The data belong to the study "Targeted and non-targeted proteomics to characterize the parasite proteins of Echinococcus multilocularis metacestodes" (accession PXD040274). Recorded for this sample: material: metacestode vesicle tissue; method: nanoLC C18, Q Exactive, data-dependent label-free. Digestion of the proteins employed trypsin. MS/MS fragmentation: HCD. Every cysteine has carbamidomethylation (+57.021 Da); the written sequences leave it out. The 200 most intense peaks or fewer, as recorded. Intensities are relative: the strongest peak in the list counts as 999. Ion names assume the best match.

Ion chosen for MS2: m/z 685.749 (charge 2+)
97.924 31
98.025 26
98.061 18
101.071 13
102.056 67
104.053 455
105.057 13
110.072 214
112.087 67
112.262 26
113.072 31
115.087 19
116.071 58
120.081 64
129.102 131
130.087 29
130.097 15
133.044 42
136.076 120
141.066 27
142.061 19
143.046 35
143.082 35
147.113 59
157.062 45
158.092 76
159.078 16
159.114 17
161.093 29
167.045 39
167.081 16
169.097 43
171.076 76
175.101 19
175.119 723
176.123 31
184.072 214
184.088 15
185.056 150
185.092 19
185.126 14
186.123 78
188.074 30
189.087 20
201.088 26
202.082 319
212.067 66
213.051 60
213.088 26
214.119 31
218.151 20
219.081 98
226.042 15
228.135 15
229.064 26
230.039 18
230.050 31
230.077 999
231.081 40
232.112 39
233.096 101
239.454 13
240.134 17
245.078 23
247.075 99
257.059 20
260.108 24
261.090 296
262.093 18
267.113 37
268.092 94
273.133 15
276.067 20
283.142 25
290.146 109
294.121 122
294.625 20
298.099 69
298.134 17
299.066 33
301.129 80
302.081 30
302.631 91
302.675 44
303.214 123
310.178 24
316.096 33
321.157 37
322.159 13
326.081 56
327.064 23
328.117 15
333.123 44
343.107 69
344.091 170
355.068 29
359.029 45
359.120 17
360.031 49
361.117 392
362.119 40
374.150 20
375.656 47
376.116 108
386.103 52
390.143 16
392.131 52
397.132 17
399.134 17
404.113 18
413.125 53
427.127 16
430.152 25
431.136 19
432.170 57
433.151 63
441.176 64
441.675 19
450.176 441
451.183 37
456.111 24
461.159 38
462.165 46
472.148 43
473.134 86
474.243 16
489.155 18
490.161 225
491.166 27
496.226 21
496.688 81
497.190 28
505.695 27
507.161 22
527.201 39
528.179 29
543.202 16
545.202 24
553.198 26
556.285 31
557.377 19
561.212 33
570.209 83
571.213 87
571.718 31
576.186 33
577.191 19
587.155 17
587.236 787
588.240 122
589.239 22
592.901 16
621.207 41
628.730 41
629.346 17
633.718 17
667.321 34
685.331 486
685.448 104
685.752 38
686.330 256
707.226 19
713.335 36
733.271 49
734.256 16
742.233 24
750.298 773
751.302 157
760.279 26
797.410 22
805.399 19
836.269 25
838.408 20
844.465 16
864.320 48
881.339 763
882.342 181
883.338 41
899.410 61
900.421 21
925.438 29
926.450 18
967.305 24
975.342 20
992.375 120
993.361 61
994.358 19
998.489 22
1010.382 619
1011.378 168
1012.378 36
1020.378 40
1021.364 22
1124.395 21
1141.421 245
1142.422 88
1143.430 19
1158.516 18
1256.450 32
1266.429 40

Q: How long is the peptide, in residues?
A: Residues: 10.

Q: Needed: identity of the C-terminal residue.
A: R, that is, arginine.

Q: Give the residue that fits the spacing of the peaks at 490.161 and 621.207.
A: The two peaks differ by 131.046; this matches methionine (M), residue mass 131.040.

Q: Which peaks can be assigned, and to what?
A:
imm(E)	102.06
imm(M)	104.05
imm(M) 13C	105.06
imm(H)	110.07
imm(R-17)	112.09
imm(C(cam))	133.04
imm(Y)	136.08
y1-17	158.09
y1	175.12
y1 13C	176.12
a2	202.08
b2-18	212.07
b2-17	213.05
internal-DM-28	219.08
b2	230.08
b2 13C	231.08
internal-ME-28	233.10
internal-DM	247.08
internal-ME	261.09
internal-ME 13C	262.09
internal-YH-28	273.13
internal-CD	276.07
y2	290.15
internal-HC	298.10
internal-YH	301.13
a3	333.12
b3-18	343.11
b3-17	344.09
b3	361.12
b3 13C	362.12
y5^2	375.66
internal-DME	376.12
internal-MEM	392.13
internal-HCD	413.13
y3-18	432.17
y3-17	433.15
y6^2	441.18
y6^2 13C	441.68
y3	450.18
y3 13C	451.18
internal-YHC	461.16
a4	462.17
b4-18	472.15
b4-17	473.13
b4	490.16
b4 13C	491.17
y7-18^2	496.69
y7-18^2 13C	497.19
y7^2	505.70
internal-DMEM	507.16
internal-EMYH	561.21
y4-17	570.21
y8^2	571.21
y8^2 13C	571.72
internal-YHCD	576.19
internal-YHCD 13C	577.19
y4	587.24
y4 13C	588.24
y4 13C2	589.24
b5	621.21
y9^2	628.73
precursor^2	685.75
y5-17	733.27
y5	750.30
y5 13C	751.30
y6-17	864.32
y6	881.34
y6 13C	882.34
y6 13C2	883.34
y7-18	992.38
y7-17	993.36
y7-17 13C	994.36
y7	1010.38
y7 13C	1011.38
y7 13C2	1012.38
y8-17	1124.40
y8	1141.42
y8 13C	1142.42
y8 13C2	1143.43
y9	1256.45

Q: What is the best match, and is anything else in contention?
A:
* NDMEMYHCDR: 99%

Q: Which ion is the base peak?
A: The ion observed at m/z 230.077 is b2. It represents the first 2 residues (ND), charge 1+.

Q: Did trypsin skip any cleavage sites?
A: The peptide contains none.